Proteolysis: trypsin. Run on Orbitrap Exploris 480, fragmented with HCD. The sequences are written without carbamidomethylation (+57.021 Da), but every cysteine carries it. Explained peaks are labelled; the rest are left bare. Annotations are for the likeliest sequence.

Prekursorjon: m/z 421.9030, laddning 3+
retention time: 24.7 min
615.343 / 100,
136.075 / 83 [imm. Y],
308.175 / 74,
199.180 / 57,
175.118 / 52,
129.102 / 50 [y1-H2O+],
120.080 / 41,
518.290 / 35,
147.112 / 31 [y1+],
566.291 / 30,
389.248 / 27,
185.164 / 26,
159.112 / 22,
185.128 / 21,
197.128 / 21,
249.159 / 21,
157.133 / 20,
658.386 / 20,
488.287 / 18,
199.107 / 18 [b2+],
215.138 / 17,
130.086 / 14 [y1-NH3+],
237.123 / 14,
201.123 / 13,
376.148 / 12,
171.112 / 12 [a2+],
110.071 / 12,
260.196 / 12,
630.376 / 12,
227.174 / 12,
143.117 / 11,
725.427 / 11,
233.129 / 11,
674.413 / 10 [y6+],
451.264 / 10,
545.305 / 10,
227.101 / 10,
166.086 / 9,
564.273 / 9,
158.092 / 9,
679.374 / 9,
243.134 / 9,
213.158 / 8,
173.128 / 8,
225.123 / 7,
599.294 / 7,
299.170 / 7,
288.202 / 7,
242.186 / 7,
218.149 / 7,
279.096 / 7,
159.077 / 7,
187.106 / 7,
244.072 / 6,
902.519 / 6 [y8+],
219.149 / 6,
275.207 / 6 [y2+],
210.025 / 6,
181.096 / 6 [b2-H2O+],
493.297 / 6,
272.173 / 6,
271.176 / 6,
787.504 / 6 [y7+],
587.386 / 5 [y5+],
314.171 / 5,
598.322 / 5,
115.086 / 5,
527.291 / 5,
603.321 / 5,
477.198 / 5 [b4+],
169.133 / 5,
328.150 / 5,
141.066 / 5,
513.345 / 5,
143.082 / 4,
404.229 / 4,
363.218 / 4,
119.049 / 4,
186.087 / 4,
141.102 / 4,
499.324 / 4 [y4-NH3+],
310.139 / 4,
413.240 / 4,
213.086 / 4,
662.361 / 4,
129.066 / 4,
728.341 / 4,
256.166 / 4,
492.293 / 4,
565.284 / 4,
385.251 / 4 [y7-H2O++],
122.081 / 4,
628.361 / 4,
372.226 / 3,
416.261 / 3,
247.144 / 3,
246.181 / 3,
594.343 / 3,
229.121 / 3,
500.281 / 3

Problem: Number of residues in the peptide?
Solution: Residue count: 11.

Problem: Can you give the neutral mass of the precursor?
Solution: 1262.687 Da, which is the difference m/z − 1.00728 multiplied by 3.

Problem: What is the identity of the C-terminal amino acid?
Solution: K, that is, lysine.

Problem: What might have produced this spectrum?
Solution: TPYDLSAQLKK
Chance of being right: 99%
Could also be: n/a

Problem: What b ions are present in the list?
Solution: b2 and b4.

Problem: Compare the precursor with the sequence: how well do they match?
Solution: Taking 421.9030 as the calculated m/z, the error equals +0.1 ppm.

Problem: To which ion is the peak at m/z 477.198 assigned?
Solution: What appears at m/z 477.198 is b4+, namely the first 4 residues (TPYD), charge 1+.